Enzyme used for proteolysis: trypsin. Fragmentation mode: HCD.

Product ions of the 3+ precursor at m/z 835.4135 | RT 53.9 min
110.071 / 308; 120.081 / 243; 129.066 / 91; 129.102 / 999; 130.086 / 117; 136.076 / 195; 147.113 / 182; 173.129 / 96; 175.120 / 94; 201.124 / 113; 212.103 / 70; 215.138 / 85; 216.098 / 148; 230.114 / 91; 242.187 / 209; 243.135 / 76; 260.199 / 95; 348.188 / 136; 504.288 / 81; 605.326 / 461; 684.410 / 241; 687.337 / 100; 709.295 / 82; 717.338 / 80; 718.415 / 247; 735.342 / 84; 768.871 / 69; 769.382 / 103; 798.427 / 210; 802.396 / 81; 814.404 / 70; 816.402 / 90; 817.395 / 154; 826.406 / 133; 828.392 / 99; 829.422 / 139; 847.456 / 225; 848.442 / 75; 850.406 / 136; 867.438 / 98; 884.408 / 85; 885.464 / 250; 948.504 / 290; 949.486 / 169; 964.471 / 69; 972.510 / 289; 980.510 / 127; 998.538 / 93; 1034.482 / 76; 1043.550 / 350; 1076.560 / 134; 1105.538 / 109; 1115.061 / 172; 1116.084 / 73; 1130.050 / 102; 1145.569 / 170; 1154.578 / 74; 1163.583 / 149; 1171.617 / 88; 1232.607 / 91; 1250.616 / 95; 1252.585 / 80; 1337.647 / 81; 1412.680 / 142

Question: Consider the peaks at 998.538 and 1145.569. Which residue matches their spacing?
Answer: The gap equals 147.031 and corresponds to methionine (M) with oxidation, which has a residue mass of 147.035.

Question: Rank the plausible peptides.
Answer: LAHSLFESIM(ox)STQASSNPNNVLK (prob. 90%)

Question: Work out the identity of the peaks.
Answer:
147.113 → y1
260.199 → y2
684.410 → y6
885.464 → y8
972.510 → y9
1043.550 → y10
1171.617 → y11
798.427 → b7
998.538 → b9
1145.569 → b10
1232.607 → b11
129.102 → y1-H2O
130.086 → y1-NH3
242.187 → y2-H2O
1154.578 → y11-NH3
504.288 → b5-H2O
867.438 → b8-H2O
980.510 → b9-H2O
829.422 → precursor-H2O(3+)
110.071 → Imm-H
120.081 → Imm-F

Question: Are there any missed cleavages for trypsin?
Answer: No missed cleavages.

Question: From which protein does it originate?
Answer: Phosphoribosylformylglycinamidine synthase (Pfas, Q5SUR0, Mus musculus), residues 246 to 268.

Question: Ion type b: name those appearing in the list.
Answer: b7, b9, b10 and b11.